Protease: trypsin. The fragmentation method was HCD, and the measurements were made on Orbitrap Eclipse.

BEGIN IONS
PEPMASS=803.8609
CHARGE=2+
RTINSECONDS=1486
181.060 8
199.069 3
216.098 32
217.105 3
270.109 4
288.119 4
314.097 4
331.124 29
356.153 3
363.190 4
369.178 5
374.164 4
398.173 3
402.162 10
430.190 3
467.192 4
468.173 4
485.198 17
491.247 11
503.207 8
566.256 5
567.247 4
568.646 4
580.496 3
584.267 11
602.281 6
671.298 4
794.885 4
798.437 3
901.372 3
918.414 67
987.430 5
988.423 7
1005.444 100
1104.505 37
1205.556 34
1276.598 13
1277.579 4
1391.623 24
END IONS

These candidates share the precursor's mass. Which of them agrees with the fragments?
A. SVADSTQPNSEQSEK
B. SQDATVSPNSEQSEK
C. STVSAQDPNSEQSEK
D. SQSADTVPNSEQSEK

Candidate B: SQDATVSPNSEQSEK. Matched fragment ions of the b and y series: 4 for A, 14 for B, 4 for C and 7 for D.

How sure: 99%
Peak labels: 363.190 y3; 491.247 y4; 918.414 y8; 1005.444 y9; 1104.505 y10; 1205.556 y11; 1276.598 y12; 1391.623 y13; 216.098 b2; 331.124 b3; 402.162 b4; 503.207 b5; 602.281 b6; 987.430 b10; 988.423 y9-NH3; 199.069 b2-NH3; 314.097 b3-NH3; 485.198 b5-H2O; 584.267 b6-H2O; 671.298 b7-H2O; 374.164 a4; 270.109 internal DAT-H2O; 288.119 internal DAT